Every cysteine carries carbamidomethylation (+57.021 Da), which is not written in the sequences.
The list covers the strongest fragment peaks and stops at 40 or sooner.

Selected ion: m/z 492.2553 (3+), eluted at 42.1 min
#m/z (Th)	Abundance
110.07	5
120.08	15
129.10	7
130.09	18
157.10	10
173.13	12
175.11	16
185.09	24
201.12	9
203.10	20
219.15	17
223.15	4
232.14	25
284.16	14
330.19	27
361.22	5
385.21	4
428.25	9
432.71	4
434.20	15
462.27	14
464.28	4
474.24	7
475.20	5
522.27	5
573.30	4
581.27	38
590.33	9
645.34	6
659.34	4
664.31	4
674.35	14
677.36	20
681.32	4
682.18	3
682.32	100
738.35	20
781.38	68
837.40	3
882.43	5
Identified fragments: y3 +VSR 361.22; y4 +T 462.27; y5 +Q 590.33; y6 +S 677.36; y5-NH3 573.30; y6-H2O 659.34; b7-H2O 681.32; b7-NH3 682.32; b8-NH3 781.38; a2 201.12; internal PTVS 385.21
Possible identities: {"LDQSGPTVSQTVSR": 0.90}
Mods: none; Chemical formula: C60H103N19O24; Calculated mass: 1473.7423 Da; Mass error: +1.2 ppm; Share of listed intensity explained: 41%; Protein: Iron-dependent repressor IdeR (ideR, P9WMH1); Taxon: Mycobacterium tuberculosis; Measured neutral mass: 1473.744 Da; Residues the ladder does not order: L1-V8, V12-R14

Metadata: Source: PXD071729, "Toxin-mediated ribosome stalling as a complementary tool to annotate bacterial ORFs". The sample analysed here came from Mycobacterium tuberculosis H37Rv. The peptides result from digestion with trypsin. Acquired on Orbitrap Eclipse.